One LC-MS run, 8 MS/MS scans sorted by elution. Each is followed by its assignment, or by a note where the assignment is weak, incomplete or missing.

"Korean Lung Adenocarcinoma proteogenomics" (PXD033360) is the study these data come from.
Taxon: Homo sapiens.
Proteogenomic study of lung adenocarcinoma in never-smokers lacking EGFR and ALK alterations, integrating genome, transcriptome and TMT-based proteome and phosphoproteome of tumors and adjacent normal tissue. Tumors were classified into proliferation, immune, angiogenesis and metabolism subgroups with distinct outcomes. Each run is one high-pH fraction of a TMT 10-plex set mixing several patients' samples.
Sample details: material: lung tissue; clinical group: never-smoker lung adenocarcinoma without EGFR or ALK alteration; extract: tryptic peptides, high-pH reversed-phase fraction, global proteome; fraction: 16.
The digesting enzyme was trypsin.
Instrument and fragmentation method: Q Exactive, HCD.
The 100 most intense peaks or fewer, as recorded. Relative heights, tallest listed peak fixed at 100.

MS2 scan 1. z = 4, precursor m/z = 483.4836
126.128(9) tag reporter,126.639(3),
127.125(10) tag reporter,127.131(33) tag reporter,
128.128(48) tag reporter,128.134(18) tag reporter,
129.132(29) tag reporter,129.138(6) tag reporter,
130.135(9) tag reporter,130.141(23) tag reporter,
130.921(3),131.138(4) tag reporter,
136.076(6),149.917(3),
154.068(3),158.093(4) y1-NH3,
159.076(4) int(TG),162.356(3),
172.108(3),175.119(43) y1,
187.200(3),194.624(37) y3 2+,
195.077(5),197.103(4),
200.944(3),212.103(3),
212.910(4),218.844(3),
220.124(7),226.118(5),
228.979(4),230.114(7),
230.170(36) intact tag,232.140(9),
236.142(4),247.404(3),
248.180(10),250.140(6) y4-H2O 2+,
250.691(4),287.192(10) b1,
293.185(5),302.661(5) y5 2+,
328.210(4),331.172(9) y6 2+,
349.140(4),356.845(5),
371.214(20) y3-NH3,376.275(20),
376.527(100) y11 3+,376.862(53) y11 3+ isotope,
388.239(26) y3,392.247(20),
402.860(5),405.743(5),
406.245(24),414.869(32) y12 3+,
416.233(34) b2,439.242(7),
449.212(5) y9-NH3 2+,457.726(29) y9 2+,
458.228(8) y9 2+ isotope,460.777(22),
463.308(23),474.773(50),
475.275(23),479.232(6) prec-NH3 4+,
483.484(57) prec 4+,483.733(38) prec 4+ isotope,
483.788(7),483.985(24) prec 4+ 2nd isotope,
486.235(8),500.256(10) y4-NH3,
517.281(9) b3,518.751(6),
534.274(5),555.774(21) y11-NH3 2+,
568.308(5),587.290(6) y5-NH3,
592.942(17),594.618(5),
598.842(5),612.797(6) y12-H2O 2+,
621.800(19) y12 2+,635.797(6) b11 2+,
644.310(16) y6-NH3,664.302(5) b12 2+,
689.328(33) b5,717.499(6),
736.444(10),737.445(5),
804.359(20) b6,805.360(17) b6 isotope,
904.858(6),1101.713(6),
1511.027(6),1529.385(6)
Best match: [TMT6plex]-GETGDDGRD[Dehydrated]GVGSEGRR
Estimated confidence: probable, 85%
Lower-ranked matches: something else - outside chance, 15%
Modifications: a TMT 6/10/11-plex tag on the N-terminus and dehydration on D9
Taxon: Homo sapiens

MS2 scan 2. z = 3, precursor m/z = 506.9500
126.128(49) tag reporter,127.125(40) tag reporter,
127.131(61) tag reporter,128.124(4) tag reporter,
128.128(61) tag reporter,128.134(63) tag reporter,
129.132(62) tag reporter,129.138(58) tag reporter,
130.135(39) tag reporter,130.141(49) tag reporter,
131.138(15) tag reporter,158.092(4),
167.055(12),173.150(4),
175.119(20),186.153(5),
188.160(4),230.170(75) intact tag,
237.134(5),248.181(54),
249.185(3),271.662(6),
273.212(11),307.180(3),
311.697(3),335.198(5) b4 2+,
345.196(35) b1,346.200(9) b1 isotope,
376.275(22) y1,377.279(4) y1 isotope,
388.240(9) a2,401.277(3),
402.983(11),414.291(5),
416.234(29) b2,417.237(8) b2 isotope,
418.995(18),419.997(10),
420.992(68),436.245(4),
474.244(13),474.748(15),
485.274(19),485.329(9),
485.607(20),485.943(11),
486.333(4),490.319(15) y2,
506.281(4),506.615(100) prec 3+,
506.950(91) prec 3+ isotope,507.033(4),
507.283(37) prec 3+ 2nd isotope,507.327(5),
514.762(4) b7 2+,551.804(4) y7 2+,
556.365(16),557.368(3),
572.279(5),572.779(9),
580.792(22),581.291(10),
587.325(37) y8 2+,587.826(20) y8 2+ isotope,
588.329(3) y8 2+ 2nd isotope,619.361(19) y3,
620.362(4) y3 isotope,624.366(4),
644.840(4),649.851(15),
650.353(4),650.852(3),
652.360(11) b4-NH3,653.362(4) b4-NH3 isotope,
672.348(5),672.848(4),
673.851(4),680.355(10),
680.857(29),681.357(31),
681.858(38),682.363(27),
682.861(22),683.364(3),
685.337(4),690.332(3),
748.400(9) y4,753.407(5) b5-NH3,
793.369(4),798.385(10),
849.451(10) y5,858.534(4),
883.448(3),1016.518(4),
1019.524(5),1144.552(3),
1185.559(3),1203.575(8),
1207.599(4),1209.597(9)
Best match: [TMT6plex]-DAPRTEENK[TMT6plex] at M+1
Estimated confidence: secure, 99%
Modifications: a TMT 6/10/11-plex tag on the N-terminus and a TMT 6/10/11-plex tag on K9
Taxon: Homo sapiens

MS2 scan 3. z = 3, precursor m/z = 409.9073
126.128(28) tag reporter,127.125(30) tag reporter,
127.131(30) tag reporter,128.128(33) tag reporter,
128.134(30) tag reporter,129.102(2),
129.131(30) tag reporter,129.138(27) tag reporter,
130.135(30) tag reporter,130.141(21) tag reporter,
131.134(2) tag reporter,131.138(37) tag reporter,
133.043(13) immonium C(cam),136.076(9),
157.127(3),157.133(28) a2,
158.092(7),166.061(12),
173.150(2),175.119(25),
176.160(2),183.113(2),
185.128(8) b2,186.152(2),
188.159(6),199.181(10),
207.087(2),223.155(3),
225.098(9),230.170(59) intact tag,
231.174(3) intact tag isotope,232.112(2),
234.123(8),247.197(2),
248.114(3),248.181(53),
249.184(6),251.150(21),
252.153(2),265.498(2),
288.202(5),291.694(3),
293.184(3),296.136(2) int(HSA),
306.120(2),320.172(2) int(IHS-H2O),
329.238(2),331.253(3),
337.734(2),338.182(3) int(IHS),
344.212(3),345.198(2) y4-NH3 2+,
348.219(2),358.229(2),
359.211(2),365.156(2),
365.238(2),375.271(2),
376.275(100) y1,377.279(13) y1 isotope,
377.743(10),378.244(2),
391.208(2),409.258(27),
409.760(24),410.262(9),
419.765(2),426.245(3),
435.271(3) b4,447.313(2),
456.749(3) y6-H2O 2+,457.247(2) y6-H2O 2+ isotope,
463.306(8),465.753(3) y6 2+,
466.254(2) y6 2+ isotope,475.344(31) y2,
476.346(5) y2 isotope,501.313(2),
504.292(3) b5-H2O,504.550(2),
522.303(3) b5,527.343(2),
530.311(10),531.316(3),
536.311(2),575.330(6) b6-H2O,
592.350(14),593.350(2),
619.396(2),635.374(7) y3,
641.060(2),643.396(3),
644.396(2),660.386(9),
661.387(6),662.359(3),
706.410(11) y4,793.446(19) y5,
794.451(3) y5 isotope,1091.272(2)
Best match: ALIHSAC[Carbamidomethyl]VK[TMT6plex]
Estimated confidence: secure, 99%
Modifications: carbamidomethylation on C7 and a TMT 6/10/11-plex tag on K9
Taxon: Homo sapiens

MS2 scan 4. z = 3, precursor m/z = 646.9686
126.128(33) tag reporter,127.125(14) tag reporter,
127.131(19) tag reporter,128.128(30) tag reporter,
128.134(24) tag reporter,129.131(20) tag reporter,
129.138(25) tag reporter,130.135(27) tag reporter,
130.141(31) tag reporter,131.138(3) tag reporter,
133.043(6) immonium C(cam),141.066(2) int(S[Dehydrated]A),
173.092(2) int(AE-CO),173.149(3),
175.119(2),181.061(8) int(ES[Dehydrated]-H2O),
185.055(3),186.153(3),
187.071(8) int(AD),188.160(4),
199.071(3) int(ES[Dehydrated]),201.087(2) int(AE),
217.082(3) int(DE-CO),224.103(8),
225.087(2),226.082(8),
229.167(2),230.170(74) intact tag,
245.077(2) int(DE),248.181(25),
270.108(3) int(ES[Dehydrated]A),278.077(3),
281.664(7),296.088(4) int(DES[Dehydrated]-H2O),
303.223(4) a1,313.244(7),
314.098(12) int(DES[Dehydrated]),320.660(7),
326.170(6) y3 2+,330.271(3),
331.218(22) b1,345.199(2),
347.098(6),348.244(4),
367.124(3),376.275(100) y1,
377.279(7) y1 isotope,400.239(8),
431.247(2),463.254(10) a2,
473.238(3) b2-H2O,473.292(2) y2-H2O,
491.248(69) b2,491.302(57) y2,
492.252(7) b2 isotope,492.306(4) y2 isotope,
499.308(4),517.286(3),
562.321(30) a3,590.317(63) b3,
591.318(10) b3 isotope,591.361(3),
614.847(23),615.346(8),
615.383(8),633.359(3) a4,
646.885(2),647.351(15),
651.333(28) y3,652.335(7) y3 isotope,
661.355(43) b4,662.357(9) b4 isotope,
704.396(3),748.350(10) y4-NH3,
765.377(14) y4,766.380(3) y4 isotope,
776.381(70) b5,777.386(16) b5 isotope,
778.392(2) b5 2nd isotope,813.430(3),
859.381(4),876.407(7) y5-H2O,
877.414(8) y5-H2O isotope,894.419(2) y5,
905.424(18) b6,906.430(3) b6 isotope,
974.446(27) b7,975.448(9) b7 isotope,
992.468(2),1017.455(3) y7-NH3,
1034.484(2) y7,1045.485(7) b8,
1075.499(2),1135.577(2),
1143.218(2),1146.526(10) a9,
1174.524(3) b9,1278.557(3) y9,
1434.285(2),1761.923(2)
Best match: [TMT6plex]-TC[Carbamidomethyl]VADES[Dehydrated]AENC[Carbamidomethyl]DK[TMT6plex]
Estimated confidence: uncertain, 55%
Lower-ranked matches: [TMT6plex]-TC[Carbamidomethyl]VADESAE[Dehydrated]NC[Carbamidomethyl]DK[TMT6plex] - outside chance, 30%
Taxon: Homo sapiens

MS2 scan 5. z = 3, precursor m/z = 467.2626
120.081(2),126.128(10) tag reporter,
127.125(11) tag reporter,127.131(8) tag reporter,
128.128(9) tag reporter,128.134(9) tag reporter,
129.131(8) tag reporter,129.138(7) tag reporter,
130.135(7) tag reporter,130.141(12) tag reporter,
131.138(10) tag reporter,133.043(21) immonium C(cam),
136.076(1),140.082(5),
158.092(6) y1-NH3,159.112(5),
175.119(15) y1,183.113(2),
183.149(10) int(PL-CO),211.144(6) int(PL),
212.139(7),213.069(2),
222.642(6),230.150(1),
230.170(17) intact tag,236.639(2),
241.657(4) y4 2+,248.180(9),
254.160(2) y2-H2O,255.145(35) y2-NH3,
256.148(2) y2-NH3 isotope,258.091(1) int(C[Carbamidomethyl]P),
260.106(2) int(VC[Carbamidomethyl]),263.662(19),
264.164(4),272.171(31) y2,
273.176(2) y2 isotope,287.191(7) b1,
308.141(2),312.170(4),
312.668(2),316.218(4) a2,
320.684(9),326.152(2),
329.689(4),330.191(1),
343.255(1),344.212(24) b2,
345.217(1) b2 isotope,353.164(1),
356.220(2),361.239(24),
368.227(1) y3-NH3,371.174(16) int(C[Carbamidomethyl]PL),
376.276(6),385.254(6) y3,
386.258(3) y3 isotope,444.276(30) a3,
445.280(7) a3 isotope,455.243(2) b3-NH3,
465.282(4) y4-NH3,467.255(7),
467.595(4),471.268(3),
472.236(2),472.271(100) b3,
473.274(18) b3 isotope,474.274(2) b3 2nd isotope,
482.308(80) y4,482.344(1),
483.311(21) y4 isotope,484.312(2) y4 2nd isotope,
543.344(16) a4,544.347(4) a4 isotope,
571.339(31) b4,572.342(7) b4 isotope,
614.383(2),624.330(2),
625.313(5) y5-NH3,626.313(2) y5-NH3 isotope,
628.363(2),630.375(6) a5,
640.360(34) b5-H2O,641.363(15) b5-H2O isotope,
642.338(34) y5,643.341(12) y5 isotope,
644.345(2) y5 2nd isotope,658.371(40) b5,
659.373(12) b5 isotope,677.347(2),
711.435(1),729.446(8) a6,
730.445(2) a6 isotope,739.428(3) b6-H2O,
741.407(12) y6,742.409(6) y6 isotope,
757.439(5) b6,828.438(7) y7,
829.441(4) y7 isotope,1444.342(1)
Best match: [TMT6plex]-GGQVSVC[Carbamidomethyl]PLPR at M+1
Estimated confidence: secure, 99%
Modifications: a TMT 6/10/11-plex tag on the N-terminus and carbamidomethylation on C7

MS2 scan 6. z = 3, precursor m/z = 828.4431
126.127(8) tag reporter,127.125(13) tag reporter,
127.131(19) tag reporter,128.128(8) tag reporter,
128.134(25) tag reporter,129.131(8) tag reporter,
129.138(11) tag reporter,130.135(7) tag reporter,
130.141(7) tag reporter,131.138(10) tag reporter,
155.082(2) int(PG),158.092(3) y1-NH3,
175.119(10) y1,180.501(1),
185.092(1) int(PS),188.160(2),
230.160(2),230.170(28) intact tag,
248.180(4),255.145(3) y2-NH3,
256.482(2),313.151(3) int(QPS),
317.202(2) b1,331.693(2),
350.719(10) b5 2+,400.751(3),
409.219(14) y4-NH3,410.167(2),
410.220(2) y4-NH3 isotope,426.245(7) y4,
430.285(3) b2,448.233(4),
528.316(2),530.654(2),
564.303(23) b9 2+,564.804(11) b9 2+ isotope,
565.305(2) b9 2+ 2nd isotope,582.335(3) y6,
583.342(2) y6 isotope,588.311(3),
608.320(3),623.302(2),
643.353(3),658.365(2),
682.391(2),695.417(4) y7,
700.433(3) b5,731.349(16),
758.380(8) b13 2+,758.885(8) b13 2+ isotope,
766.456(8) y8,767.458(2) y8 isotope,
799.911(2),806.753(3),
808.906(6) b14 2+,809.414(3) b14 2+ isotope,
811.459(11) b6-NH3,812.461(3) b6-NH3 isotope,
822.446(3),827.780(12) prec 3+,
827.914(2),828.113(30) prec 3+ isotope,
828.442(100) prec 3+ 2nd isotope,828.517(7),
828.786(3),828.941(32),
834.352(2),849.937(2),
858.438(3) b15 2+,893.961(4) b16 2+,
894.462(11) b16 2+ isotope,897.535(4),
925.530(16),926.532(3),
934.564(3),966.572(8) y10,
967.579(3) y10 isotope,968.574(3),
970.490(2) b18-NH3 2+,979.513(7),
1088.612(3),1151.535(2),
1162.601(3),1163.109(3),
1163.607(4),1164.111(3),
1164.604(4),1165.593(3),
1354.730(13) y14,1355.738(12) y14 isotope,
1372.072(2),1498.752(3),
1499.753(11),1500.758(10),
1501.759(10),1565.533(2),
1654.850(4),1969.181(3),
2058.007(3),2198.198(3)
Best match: [TMT6plex]-SLGGRQPSDSVSDTVALGVPGPR at M+2
Estimated confidence: probable, 90%
Modifications: a TMT 6/10/11-plex tag on the N-terminus
Taxon: Homo sapiens

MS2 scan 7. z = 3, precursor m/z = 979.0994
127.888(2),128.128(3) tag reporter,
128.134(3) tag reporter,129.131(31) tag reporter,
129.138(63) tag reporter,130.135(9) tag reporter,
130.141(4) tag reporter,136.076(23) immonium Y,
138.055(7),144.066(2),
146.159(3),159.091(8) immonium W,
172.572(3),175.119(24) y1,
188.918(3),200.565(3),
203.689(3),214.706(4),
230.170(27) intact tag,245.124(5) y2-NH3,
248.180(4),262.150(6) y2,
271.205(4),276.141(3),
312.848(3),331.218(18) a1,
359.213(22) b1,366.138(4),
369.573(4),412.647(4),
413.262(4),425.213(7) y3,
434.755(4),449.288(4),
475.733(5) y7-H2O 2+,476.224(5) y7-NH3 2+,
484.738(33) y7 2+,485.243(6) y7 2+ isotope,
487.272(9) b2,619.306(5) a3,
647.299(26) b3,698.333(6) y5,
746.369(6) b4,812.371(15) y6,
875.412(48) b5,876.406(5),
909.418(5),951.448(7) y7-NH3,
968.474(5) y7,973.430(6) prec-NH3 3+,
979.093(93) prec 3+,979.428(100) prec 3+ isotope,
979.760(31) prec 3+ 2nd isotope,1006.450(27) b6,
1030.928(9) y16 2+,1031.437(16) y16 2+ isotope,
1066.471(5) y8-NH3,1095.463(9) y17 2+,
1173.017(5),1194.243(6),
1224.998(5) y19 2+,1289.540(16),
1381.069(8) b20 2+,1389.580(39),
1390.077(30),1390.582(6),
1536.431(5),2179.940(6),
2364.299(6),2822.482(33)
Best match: [TMT6plex]-EQC[Carbamidomethyl]VEMYTD[Dehydrated]GQWNDRNC[Carbamidomethyl]LYSR
Estimated confidence: favoured, 65%
Lower-ranked matches: [TMT6plex]-EQC[Carbamidomethyl]VEMYTDGQWND[Dehydrated]RNC[Carbamidomethyl]LYSR - outside chance, 15%; [TMT6plex]-EQC[Carbamidomethyl]VEMYT[Dehydrated]DGQWNDRNC[Carbamidomethyl]LYSR - outside chance, 10%

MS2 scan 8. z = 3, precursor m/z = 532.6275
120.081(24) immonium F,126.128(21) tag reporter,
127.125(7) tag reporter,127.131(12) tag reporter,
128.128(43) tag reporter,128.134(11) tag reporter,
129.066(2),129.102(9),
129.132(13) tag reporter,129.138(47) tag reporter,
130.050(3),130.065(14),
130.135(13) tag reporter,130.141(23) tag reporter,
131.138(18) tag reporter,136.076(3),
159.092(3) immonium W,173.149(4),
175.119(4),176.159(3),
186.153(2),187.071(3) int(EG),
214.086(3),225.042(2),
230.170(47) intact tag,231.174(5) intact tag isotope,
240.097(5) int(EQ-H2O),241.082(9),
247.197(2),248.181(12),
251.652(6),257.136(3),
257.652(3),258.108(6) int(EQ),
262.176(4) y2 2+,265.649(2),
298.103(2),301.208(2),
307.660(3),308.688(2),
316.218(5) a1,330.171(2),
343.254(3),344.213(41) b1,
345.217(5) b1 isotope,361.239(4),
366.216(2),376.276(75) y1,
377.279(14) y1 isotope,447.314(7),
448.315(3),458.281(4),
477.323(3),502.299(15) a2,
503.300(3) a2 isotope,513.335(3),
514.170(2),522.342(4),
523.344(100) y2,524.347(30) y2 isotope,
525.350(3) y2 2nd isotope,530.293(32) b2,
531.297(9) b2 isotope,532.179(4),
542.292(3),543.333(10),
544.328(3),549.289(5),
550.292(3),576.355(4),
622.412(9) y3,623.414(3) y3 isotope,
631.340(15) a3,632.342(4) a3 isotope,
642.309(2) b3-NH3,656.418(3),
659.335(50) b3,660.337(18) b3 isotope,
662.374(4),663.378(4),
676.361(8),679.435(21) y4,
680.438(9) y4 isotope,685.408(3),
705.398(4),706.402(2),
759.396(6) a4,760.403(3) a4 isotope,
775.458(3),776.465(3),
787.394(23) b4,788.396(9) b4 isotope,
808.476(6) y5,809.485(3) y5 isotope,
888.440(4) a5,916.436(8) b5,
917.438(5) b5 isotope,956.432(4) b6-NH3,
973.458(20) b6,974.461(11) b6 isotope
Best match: [TMT6plex]-NWEQEGVFK[TMT6plex] at M+1
Estimated confidence: secure, 99%
Modifications: a TMT 6/10/11-plex tag on the N-terminus and a TMT 6/10/11-plex tag on K9
Taxon: Homo sapiens